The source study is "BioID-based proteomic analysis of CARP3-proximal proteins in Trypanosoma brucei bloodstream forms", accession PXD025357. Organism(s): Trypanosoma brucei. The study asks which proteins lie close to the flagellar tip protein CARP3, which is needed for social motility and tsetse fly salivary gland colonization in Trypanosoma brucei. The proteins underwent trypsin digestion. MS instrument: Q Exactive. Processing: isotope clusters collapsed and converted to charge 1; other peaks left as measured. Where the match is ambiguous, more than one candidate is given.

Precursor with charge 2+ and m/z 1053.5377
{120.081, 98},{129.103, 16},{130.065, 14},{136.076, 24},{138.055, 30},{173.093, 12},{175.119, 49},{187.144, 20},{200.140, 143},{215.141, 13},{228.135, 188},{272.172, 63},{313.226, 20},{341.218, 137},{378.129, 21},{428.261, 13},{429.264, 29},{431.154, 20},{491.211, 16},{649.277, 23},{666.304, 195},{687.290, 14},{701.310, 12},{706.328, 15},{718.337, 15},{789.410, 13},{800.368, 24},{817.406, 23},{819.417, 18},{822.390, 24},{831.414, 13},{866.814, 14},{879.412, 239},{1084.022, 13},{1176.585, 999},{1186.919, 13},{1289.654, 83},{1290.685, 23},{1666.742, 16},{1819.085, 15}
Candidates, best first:
1) NILVDDFLPTVGGVPC[Carbamidomethyl]YAR | 90%
Mods: carbamidomethylation on C16
Molecular formula: C95H148N24O28S
Theoretical neutral mass: 2105.0616 Da
Intensity explained: 84%
Fragment assignments: y1 (175.119), y5 (666.304), y7 (822.390), y8 (879.412), y11 (1176.585), y12 (1289.654), b2 (228.135), b3 (341.218), b7 (817.406), y5-NH3 (649.277), a2 (200.140), a3 (313.226), a7 (789.410), DDF internal (378.129), DDFL internal (491.211), Imm-F (120.081), Imm-Y (136.076)